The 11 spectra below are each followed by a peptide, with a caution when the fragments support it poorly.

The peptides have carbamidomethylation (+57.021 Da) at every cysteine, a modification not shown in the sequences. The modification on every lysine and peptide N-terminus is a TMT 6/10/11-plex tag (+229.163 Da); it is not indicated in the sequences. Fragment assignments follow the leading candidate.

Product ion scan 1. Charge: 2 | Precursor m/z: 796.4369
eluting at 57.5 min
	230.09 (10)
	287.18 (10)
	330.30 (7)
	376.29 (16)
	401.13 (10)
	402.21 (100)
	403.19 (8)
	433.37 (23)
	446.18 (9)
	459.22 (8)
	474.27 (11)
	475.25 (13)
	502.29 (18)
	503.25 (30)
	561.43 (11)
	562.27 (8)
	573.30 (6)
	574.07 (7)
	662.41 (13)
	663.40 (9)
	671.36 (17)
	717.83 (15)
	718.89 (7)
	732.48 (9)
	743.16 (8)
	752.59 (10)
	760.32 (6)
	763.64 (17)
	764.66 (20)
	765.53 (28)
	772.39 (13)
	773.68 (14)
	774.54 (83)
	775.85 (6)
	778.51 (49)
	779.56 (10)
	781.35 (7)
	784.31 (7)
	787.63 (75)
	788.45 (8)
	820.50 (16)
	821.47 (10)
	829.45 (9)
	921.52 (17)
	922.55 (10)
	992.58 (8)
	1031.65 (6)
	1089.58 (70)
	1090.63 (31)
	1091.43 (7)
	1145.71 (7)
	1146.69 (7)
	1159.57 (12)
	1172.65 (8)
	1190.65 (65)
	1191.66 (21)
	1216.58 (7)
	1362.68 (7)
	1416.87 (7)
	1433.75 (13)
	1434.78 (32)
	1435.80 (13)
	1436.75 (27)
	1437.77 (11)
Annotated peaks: {"y1+ +K": 376.29, "y2+ +G": 433.37, "y3+ +Q": 561.43, "y4+ +T": 662.41, "y5+ +T": 763.64, "y6+ +G": 820.50, "y7+ +T": 921.52, "y8+ +A": 992.58, "y9+ +P": 1089.58, "y10+ +T": 1190.65, "b1+ +G": 287.18, "b2+ +N[+0.9840]": 402.21, "b3+ +T": 503.25, "b5+ +PA": 671.36, "b6+ +T": 772.39, "b7+ +G": 829.45, "b9+ +TT": 1031.65, "b10+ +Q": 1159.57, "b11+ +G": 1216.58, "y10-H2O+": 1172.65, "a3+": 475.25, "parent-H2O++": 787.63, "b2+ M+1": 403.19, "y6+ M+1": 821.47, "y7+ M+1": 922.55, "y9+ M+1": 1090.63, "y10+ M+1": 1191.66}
Shortlist: {"GN[+0.9840]TPATGTTQGK": "95%"}
Matched intensity: 55%; Measured neutral mass: 1590.859 Da

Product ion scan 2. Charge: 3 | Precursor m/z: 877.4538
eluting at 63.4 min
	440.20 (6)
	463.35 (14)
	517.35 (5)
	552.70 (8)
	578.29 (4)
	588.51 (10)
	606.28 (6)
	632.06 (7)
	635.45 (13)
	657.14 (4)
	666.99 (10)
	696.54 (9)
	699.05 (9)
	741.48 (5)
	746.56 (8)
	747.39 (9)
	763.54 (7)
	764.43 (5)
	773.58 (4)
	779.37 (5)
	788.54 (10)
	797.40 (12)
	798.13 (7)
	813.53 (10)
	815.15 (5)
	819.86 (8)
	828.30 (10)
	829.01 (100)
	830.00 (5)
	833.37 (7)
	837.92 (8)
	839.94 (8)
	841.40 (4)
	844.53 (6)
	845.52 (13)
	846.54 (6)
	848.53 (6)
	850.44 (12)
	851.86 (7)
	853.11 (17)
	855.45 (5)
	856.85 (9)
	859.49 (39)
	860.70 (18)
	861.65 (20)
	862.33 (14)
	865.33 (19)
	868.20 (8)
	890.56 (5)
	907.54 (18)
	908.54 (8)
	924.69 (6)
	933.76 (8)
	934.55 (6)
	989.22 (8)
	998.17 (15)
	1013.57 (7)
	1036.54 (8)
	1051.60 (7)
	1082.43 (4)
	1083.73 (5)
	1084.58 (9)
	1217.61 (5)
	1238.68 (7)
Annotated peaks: {"y2+ +SK": 463.35, "y3+ +D": 578.29, "y4+ +G": 635.45, "y6+ +SQ": 850.44, "y7+ +G": 907.54, "y8+ +E": 1036.54, "y10+ +TT": 1238.68, "b3+ +KEE": 845.52, "b5++ +ST": 517.35, "b7++ +AA": 588.51, "b8++ +S": 632.06, "b9++ +E": 696.54, "b10++ +T": 747.39, "b11++ +T": 797.40, "b12++ +E": 862.33, "b15++ +GSQ": 998.17, "b11-H2O++": 788.54, "b12-H2O++": 853.11, "b3+ M+1": 846.54, "y7+ M+1": 908.54}
Shortlist: {"KEESTAASETTEGSQGDSK selected as M+1": "99%"}
Matched intensity: 32%; Measured neutral mass: 2629.340 Da (M+1 peak)

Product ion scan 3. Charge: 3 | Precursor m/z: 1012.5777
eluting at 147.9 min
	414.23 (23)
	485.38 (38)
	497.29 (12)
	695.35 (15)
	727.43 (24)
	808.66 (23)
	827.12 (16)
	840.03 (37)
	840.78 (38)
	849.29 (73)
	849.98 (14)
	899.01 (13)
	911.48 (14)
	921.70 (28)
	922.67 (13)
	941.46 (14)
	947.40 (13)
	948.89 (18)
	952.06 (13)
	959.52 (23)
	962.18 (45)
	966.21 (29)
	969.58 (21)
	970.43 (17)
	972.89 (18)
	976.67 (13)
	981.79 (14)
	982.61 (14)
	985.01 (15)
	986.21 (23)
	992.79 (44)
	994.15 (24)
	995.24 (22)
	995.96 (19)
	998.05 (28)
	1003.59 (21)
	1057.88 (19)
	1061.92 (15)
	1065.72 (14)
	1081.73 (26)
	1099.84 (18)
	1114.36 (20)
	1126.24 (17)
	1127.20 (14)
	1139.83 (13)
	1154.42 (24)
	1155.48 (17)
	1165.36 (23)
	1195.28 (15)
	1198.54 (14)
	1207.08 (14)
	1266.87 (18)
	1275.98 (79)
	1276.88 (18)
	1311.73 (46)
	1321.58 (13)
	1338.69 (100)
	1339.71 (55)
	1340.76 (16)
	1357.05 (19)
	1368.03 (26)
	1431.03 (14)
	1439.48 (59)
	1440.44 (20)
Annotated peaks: {"y6+": 727.43, "y8+ +LE": 969.58, "y12+": 1338.69, "y14++ +TK": 899.01, "y15++ +V": 948.89, "y17++ +AF": 1057.88, "y18++ +L": 1114.36, "y21++ +PLL": 1275.98, "y23++ +LA": 1368.03, "b3+ +ALA": 485.38, "b6+ +PLL": 808.66, "b7+ +L": 921.70, "b8+ +A": 992.79, "b9+ +F": 1139.83, "b12++ +VTK": 849.29, "b15++ +PNS": 998.05, "b19++": 1198.54, "b23++": 1431.03, "y21-H2O++": 1266.87, "b7+ M+1": 922.67, "y12+ M+1": 1339.71}
Shortlist: {"ALAPLLLAFVTKPNSALESCSFAR selected as M+1": "99%"}
Matched intensity: 43%; Measured neutral mass: 3034.711 Da (M+1 peak)

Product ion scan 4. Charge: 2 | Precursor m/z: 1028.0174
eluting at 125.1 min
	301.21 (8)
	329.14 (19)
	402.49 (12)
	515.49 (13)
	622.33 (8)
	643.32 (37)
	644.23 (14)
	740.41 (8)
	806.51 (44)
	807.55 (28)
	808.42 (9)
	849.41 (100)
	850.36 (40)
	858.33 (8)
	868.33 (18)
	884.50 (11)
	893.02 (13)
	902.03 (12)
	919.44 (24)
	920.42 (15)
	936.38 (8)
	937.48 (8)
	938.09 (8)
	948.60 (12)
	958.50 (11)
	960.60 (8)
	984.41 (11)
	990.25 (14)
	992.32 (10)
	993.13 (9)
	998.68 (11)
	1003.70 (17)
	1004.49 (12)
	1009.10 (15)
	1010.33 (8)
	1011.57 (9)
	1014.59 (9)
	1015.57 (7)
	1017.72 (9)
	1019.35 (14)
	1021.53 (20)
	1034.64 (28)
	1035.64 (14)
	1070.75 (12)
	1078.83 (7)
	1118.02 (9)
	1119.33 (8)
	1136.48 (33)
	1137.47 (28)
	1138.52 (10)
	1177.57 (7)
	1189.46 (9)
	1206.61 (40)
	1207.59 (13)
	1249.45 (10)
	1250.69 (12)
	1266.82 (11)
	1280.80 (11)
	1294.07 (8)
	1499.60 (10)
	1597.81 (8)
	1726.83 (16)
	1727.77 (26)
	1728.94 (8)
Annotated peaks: {"y3+ +PGR": 329.14, "y7+": 849.41, "y9+ +GD": 1021.53, "y10+ +N[+0.9840]": 1136.48, "y11+ +L": 1249.45, "b1+ +A": 301.21, "b2+ +T": 402.49, "b3+ +L": 515.49, "b4+ +Q": 643.32, "b5+ +Y": 806.51, "b6+ +L": 919.44, "b7+ +N[+0.9840]": 1034.64, "b9+ +GD": 1206.61, "b12+ +YEV": 1597.81, "b13+ +E": 1726.83, "y10-NH3+": 1119.33, "b7-NH3+": 1017.72, "b9-NH3+": 1189.46, "parent-H2O++": 1019.35, "b4+ M+1": 644.23, "b5+ M+1": 807.55, "y7+ M+1": 850.36, "b6+ M+1": 920.42, "b7+ M+1": 1035.64, "y10+ M+1": 1137.47, "b9+ M+1": 1207.59}
Shortlist: {"ATLQYLN[+0.9840]GDYEVEPGR": "99%"}
Matched intensity: 60%; Measured neutral mass: 2054.020 Da

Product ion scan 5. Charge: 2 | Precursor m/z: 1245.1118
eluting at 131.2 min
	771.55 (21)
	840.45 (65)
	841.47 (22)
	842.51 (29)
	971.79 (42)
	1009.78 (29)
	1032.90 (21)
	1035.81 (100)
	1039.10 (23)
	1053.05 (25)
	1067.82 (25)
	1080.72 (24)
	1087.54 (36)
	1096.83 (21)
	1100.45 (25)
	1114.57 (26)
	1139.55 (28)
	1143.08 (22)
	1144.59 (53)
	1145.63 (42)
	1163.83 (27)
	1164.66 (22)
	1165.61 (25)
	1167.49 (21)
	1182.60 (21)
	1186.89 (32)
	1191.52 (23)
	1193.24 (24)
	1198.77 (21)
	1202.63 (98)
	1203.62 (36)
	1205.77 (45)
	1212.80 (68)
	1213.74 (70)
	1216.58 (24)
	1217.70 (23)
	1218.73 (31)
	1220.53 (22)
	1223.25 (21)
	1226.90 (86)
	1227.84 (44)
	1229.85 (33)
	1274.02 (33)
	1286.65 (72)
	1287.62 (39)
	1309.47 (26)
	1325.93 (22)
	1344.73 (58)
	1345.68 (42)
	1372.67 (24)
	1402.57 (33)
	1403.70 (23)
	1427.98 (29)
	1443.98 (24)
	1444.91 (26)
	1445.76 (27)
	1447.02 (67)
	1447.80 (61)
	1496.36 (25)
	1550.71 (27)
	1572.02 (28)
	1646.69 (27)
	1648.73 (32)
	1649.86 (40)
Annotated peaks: {"y9+": 1144.59, "y11+ +AA": 1286.65, "y15+": 1646.69, "b6+": 771.55, "b7+ +A": 842.51, "b10+ +SGT": 1087.54, "b11+ +D": 1202.63, "b13+ +AA": 1344.73, "y9+ M+1": 1145.63, "b11+ M+1": 1203.62, "y11+ M+1": 1287.62, "b13+ M+1": 1345.68}
Shortlist: {"TAGAQLASGTDAAPEAWLEDER selected as M+1": "70%"}
Measured neutral mass: 2488.209 Da (M+1 peak)

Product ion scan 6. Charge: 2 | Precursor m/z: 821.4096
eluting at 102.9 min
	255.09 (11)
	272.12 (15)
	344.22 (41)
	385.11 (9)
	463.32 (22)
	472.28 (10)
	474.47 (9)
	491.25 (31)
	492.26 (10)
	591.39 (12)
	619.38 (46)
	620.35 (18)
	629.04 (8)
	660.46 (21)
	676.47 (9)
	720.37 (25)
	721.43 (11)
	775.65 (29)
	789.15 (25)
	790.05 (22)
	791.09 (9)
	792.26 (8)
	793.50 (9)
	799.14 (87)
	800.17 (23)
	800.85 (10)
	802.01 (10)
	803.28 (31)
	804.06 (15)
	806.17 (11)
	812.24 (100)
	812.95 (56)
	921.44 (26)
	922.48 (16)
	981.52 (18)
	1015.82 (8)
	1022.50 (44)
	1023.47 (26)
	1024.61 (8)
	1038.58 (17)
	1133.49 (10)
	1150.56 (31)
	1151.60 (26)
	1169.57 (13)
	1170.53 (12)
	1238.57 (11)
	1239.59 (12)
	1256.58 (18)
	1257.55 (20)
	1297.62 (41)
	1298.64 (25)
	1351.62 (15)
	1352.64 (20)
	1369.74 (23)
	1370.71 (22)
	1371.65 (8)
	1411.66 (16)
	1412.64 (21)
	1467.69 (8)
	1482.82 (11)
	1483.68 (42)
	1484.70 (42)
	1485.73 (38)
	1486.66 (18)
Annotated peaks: {"y2+ +PR": 272.12, "y4+ +SL": 472.28, "y6+ +GM": 660.46, "y8+ +TC": 921.44, "y9+ +T": 1022.50, "y10+ +Q": 1150.56, "y11+ +F": 1297.62, "b1+ +N": 344.22, "b2+ +F": 491.25, "b3+ +Q": 619.38, "b4+ +T": 720.37, "b6+ +TC": 981.52, "b7+ +G": 1038.58, "b8+ +M": 1169.57, "b9+ +S": 1256.58, "b10+ +L": 1369.74, "y2-NH3+": 255.09, "y10-NH3+": 1133.49, "b9-H2O+": 1238.57, "b9-NH3+": 1239.59, "b10-H2O+": 1351.62, "b10-NH3+": 1352.64, "a2+": 463.32, "a3+": 591.39, "a5+": 793.50, "parent-H2O++": 812.24, "b2+ M+1": 492.26, "b3+ M+1": 620.35, "b4+ M+1": 721.43, "y8+ M+1": 922.48, "y9+ M+1": 1023.47, "y10+ M+1": 1151.60, "b8+ M+1": 1170.53, "y11+ M+1": 1298.64, "b10+ M+1": 1370.71}
Shortlist: {"NFQTTCGMSLPR selected as M+1": "99%"}
Matched intensity: 57%; Measured neutral mass: 1640.805 Da (M+1 peak)

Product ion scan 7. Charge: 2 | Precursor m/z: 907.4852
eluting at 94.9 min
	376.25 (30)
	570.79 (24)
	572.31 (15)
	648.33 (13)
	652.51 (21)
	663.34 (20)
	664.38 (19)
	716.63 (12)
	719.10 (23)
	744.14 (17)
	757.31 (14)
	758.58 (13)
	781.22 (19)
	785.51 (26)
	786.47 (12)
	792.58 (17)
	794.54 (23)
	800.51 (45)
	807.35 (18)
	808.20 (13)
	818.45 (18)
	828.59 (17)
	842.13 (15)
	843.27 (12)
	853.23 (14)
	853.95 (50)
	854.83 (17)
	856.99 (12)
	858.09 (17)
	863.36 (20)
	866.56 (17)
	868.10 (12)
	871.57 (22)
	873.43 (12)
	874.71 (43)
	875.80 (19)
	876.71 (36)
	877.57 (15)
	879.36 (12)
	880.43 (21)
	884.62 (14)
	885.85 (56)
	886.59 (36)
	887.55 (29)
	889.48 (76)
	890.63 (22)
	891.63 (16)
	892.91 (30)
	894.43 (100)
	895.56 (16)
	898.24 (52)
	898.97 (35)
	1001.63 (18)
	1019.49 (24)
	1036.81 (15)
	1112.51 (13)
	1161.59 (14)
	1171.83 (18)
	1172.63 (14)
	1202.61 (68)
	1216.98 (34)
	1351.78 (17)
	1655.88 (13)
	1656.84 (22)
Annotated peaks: {"y1+ +K": 376.25, "y3+ +YL": 652.51, "y4+ +E": 781.22, "y7+ +AEM": 1112.51, "b3+ +ARD": 572.31, "b8+": 1161.59, "parent-H2O++": 898.24}
Shortlist: {"ARDEAEMEYLK selected as M+1": "95%"}
Matched intensity: 11%; Measured neutral mass: 1812.956 Da (M+1 peak)

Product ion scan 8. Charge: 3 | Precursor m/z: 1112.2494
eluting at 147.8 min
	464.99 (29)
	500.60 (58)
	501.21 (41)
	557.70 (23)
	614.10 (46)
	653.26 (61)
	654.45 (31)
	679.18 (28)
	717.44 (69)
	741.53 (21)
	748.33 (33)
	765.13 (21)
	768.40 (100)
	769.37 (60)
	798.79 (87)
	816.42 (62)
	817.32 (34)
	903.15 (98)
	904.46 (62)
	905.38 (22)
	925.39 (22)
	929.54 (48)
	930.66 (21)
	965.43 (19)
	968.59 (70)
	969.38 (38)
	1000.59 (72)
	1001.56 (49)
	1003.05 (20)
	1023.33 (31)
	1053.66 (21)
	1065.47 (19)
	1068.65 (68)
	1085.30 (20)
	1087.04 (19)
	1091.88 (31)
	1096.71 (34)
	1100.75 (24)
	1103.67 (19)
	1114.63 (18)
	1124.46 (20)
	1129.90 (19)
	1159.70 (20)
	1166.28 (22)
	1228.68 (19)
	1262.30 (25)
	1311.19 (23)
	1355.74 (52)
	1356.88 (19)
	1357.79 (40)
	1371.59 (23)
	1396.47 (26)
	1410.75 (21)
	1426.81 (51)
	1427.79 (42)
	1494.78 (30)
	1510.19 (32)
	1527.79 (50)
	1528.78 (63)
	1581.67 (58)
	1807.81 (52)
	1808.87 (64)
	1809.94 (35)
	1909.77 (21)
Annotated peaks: {"y6+": 653.26, "y7+ +N[+0.9840]": 768.40, "y9+ +SL": 968.59, "y14+": 1494.78, "y15++ +T": 798.79, "y17+ +PD": 1807.81, "y17++": 904.46, "y21+++": 741.53, "b5+": 717.44, "b6+ +V": 816.42, "b7+ +I": 929.54, "b8+ +A": 1000.59, "b11+ +LLE": 1355.74, "b12+ +A": 1426.81, "b13+ +T": 1527.79, "b19++": 1085.30, "y6+ M+1": 654.45, "y7+ M+1": 769.37, "b6+ M+1": 817.32, "b7+ M+1": 930.66, "b8+ M+1": 1001.56, "b11+ M+1": 1356.88, "b12+ M+1": 1427.79, "y17+ M+1": 1808.87}
Shortlist: {"MGVEAVIALLEATPDTPACVVSLN[+0.9840]GNHAVR": "80%", "MGVEAVIALLEATPDTPACVVSLNGN[+0.9840]HAVR": "5%"}
Measured neutral mass: 3333.726 Da

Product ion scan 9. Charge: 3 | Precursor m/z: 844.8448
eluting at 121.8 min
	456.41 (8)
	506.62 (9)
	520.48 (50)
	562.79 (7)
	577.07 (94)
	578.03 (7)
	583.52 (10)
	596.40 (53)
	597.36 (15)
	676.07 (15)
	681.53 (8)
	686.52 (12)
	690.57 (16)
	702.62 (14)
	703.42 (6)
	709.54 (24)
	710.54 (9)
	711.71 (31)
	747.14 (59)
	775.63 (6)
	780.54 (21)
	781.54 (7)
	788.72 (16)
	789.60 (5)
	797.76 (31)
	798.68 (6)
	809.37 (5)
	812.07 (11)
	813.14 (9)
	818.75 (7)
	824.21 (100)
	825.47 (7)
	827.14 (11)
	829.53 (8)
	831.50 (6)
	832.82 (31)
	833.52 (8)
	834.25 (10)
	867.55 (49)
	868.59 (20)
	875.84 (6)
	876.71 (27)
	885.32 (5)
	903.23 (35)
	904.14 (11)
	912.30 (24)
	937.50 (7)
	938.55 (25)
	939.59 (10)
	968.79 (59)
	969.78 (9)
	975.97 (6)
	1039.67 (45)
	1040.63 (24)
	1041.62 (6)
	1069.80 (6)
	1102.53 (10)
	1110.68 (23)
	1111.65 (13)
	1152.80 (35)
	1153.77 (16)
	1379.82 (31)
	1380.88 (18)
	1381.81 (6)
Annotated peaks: {"y6+": 596.40, "y7+ +L": 709.54, "y8+ +A": 780.54, "y9+ +S": 867.55, "y10+ +A": 938.55, "y12+ +AT": 1110.68, "y15+ +PTA": 1379.82, "y15++": 690.57, "b2+ +KV": 686.52, "b5++ +PGA": 456.41, "b7+ +QL": 1152.80, "b7++": 577.07, "b9++ +PT": 676.07, "b10++ +A": 711.71, "b12++ +AT": 797.76, "b13++ +A": 832.82, "b14++ +S": 876.71, "b15++ +A": 912.30, "b16++ +L": 968.79, "b19++ +PGL": 1102.53, "y15-H2O++": 681.53, "b12-H2O++": 788.72, "b13-H2O++": 824.21, "b15-H2O++": 903.23, "y11++ or b6++": 520.48, "y16++ or b11++": 747.14, "y11+ or b6+": 1039.67, "y6+ M+1": 597.36, "y7+ M+1": 710.54, "y8+ M+1": 781.54, "y9+ M+1": 868.59, "y10+ M+1": 939.59, "y12+ M+1": 1111.65, "b7+ M+1": 1153.77, "y15+ M+1": 1380.88}
Shortlist: {"KVPGAQLPTAATASALPGLGPR selected as M+1": "98%"}
Matched intensity: 81%; Measured neutral mass: 2531.513 Da (M+1 peak)

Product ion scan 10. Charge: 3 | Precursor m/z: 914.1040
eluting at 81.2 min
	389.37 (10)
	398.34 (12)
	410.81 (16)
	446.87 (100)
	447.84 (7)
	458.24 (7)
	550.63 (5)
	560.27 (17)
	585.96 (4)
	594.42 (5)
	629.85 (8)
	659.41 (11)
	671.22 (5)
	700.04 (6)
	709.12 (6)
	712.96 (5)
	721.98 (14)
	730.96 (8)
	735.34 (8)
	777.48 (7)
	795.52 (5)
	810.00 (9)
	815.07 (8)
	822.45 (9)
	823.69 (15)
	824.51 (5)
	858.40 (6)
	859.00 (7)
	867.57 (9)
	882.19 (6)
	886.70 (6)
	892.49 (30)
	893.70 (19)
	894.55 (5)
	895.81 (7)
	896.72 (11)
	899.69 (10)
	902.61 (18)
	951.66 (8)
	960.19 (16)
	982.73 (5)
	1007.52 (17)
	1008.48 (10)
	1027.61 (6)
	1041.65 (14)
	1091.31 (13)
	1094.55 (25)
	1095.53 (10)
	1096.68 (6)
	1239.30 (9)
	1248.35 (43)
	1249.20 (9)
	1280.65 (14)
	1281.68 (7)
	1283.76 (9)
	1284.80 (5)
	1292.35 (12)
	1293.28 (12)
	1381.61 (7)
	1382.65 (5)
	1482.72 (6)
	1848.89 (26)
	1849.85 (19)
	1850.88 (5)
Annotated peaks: {"y6+": 560.27, "y7+ +V": 659.41, "y8+ +Y": 822.45, "y10+ +GQ": 1007.52, "y11+ +S": 1094.55, "y12+ +W": 1280.65, "y13+ +T": 1381.61, "y14+ +T": 1482.72, "y18+": 1848.89, "y19++ +N[+0.9840]": 982.73, "b2+ +NN": 458.24, "b4+ +YR": 777.48, "b4++": 389.37, "b5+ +N[+0.9840]": 892.49, "b5++": 446.87, "b8++ +AHS": 594.42, "b9++ +A": 629.85, "b11++ +TT": 730.96, "b12++ +W": 823.69, "b13++ +S": 867.57, "b14++ +G": 895.81, "b15++ +Q": 960.19, "b16++ +Y": 1041.65, "b17++ +V": 1091.31, "b21++": 1248.35, "b22++ +A": 1283.76, "b12-H2O++": 815.07, "b13-H2O++": 858.40, "b21-H2O++": 1239.30, "b11-H2O++ or b17-H2O+++": 721.98, "y10+ M+1": 1008.48, "y11+ M+1": 1095.53, "y12+ M+1": 1281.68, "y13+ M+1": 1382.65, "y18+ M+1": 1849.85}
Shortlist: {"NNYRN[+0.9840]AHSATTWSGQYVGGAEAR": "95%"}
Matched intensity: 69%; Measured neutral mass: 2739.290 Da

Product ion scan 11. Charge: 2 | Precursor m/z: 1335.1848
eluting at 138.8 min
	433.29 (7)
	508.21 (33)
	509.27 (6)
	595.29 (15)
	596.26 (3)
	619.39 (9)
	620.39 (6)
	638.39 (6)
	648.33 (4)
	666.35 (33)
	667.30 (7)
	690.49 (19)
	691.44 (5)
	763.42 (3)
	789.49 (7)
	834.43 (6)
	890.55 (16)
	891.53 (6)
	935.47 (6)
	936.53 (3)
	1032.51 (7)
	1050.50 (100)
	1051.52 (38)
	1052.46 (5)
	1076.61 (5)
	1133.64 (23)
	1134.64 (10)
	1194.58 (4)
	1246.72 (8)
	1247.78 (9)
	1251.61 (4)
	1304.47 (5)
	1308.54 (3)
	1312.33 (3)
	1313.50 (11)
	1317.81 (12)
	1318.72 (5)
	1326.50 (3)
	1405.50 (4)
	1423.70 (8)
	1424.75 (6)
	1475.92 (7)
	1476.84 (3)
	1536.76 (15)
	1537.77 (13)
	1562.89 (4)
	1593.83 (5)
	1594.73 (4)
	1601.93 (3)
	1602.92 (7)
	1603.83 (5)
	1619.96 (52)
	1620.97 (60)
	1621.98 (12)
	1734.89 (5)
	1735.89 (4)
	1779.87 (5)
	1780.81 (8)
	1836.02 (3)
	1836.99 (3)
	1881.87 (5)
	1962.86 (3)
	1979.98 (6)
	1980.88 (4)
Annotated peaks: -
Shortlist: none found
Measured neutral mass: 2668.355 Da

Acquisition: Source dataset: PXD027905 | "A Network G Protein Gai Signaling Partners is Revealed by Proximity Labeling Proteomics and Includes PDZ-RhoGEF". The sample was sourced from Homo sapiens. The study used BioID2 proximity labeling in intact cells to find proteins that selectively interact with the GTP-bound (active) form of Gαi1. Biotinylated proteins from cells expressing BioID2-tagged Gαi1 constructs, including a constitutively active mutant, were compared by TMT 10-plex quantitative proteomics. All conditions are multiplexed in one pooled, fractionated sample. enzyme=trypsin. Instrument and fragmentation method: Orbitrap Fusion, CID. Fragment tolerance: 0.5 m/z.